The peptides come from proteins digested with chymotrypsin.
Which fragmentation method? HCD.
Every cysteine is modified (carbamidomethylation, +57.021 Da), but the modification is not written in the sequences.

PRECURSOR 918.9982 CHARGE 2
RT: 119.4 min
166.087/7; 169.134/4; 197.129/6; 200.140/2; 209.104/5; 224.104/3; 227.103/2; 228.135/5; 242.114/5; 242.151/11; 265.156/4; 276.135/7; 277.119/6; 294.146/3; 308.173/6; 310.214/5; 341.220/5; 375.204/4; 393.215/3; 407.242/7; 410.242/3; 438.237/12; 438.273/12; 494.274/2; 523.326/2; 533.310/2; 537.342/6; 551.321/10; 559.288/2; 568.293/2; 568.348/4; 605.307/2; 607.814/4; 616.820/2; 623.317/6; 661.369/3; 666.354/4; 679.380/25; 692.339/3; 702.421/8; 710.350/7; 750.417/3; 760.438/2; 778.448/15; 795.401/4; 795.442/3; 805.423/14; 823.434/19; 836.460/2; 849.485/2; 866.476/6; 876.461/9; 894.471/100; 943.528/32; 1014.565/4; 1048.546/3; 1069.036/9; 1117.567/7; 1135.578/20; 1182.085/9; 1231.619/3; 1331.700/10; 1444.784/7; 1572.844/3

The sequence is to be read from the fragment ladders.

The precursor is at m/z 918.9982, its charge is 2+, and its neutral mass is 1835.982 Da.

y ladder as read from the C-terminus, with water plus a proton (19.018) as the base:
y1 166.087: +147.069 = F
y2 265.156: +99.069 = V
y3 393.215: +128.059 = Q
y ion 702.421: +309.206 = a gap (residues unknown)
y ion 943.528: +241.107 = a gap (residues unknown)
y ion 1014.565: +71.037 = A
The whole peptide (MH+) lies 822.42 above the last y ion, matching a gap (residues unknown)

b ladder, starting at 1.007 for a proton, read from the N-terminus:
b2 209.104: +208.097 = possibly A + H
b3 308.173: +99.069 = V
b4 407.242: +99.069 = V
b5 494.274: +87.032 = S
b6 623.317: +129.043 = E
b7 710.350: +87.033 = S
b8 823.434: +113.084 = L/I
b9 894.471: +71.037 = A
b11 1048.546: +154.075 = possibly G + P
b12 1135.578: +87.032 = S
b14 1331.700: +196.122 = possibly P + V
b15 1444.784: +113.084 = L/I
b16 1572.844: +128.060 = Q
Final b -> MH+ less water: 246.13 = possibly F + V

What the steps support is [gap 208.097]VVSESLA[gap 154.075]S[gap 196.122]LQVF; they leave the rest open. L is written for L/I.

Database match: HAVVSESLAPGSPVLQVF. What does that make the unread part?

208.097 Da is HA, whose residues add up to 208.096.
154.075 Da is PG, whose residues add up to 154.074.
196.122 Da is PV, whose residues add up to 196.121.
Whole peptide: calculated 1835.978 Da, measured 1835.982.

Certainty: confident
Peak labels: 166.087 = y1 +F, 265.156 = y2 +V, 393.215 = y3 +Q, 702.421 = y6 +PVL, 943.528 = y9 +PGS, 1014.565 = y10 +A, 209.104 = b2 +HA, 308.173 = b3 +V, 407.242 = b4 +V, 494.274 = b5 +S, 623.317 = b6 +E, 710.350 = b7 +S, 823.434 = b8 +L, 894.471 = b9 +A, 1048.546 = b11 +PG, 1135.578 = b12 +S, 568.293 = b12 2+, 616.820 = b13 2+ +P, 1331.700 = b14 +V, 666.354 = b14 2+, 1444.784 = b15 +L, 1572.844 = b16 +Q, 836.460 = b17 2+ +V, 375.204 = y3-H2O, 605.307 = b6-H2O, 692.339 = b7-H2O, 805.423 = b8-H2O, 876.461 = b9-H2O, 1117.567 = b12-H2O, 559.288 = b12-H2O 2+, 607.814 = b13-H2O 2+, 795.442 = a8, 866.476 = a9, 169.134 = internal PV-CO, 197.129 = internal PV, 200.140 = internal QV-CO, 224.104 = internal PGS-H2O, 228.135 = internal QV, 242.114 = internal PGS, 242.151 = internal LQ, 310.214 = internal PVL, 341.220 = internal VLQ, 438.237 = internal PGSPV, 438.273 = internal PVLQ, 537.342 = internal PVLQV, 551.321 = internal PGSPVL